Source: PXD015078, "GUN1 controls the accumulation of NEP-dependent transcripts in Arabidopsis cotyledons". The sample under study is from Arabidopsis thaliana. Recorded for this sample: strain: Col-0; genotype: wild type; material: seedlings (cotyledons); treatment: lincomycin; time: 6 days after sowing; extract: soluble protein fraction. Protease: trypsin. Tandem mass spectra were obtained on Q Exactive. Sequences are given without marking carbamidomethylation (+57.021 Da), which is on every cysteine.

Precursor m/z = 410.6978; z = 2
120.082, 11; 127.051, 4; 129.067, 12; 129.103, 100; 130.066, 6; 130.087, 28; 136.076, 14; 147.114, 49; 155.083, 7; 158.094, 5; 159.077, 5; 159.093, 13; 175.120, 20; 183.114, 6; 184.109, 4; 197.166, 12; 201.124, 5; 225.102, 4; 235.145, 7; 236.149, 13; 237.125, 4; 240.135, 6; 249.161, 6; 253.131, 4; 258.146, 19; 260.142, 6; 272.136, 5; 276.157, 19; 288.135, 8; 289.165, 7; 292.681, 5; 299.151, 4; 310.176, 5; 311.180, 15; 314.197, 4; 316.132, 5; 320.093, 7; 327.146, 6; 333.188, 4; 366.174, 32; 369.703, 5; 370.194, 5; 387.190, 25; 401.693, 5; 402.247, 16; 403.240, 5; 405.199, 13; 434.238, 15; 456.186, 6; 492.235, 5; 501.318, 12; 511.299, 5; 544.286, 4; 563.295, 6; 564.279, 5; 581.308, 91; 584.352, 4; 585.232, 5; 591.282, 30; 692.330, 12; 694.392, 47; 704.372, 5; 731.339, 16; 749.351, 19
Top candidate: AGTWEEK [confident]
Modifications: none
Matched intensity: 46%
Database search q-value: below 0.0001
Observed mass: 819.381 Da
Stretches of unproven order: none
Fragment annotation: 147.114 [y1], 276.157 [y2], 405.199 [y3], 591.282 [y4], 692.330 [y5], 749.351 [y6], 129.067 [b2], 129.103 [y1-H2O], 130.087 [y1-NH3], 258.146 [y2-H2O], 387.190 [y3-H2O], 731.339 [y6-H2O], 366.174 [y6-H2O++], 401.693 [prec-H2O++], 159.093 [imm. W]